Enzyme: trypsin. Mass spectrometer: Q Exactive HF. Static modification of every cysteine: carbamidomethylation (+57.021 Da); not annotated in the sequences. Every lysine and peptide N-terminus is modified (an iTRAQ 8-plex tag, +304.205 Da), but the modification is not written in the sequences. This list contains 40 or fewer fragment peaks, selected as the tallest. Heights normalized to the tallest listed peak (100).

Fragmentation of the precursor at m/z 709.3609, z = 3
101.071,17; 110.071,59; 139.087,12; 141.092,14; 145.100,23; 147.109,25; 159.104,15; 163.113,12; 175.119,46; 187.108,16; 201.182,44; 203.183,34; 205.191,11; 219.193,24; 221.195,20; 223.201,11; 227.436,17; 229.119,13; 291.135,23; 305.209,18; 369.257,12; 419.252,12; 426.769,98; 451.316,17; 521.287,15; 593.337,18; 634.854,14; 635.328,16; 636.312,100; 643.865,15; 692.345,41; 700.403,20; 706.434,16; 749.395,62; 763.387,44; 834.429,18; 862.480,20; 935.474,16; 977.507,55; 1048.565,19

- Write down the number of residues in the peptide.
  It contains 17 residues.

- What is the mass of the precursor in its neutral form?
  (m/z − 1.00728) × 3 = 2125.061 Da.

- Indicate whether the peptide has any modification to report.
  None to report.

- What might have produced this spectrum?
  SEDLLDVDTAAGGFQQR
Estimated confidence: very high

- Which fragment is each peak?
  101.071: Q immonium
175.119: y1
229.119: DL internal
521.287: b2
635.328: y5
636.312: b3
692.345: y6
749.395: b4
763.387: y7
834.429: y8
862.480: b5
935.474: y9
977.507: b6